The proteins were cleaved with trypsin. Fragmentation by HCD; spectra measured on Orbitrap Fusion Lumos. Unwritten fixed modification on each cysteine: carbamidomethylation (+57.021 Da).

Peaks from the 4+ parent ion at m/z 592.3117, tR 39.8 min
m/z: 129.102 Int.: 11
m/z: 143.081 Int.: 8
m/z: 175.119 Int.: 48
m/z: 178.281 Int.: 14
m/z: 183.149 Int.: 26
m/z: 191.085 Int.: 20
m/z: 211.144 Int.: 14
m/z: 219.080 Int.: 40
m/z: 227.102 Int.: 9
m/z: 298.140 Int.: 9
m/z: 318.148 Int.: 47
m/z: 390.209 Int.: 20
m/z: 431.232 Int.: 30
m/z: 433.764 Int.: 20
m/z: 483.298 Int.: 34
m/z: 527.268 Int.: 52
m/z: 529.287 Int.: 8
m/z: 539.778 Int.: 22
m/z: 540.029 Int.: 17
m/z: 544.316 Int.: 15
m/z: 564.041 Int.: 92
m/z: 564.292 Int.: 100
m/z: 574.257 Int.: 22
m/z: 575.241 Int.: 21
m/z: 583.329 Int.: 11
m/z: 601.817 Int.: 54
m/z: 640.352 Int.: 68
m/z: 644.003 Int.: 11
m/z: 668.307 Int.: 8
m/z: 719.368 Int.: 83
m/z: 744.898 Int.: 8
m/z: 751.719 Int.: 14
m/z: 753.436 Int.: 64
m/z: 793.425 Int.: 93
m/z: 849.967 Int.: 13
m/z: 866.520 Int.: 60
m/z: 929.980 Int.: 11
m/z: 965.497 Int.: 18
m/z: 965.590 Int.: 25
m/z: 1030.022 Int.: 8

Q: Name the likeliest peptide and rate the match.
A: LPPEACLPSAKPVGQPTRYER - near certain

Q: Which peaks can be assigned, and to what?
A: 175.119: y1, 183.149: a2, 211.144: b2, 298.140: int. PEA, 529.287: y14+++, 539.778: y19++++, 540.029: y19++++ 13C, 564.041: y20++++, 564.292: y20++++ 13C, 601.817: y10++, 644.003: y17+++, 668.307: b6, 719.368: y19+++, 744.898: y13++, 751.719: y20+++, 793.425: y14++, 849.967: y15++, 929.980: y16++, 965.497: y17++, 1030.022: y18++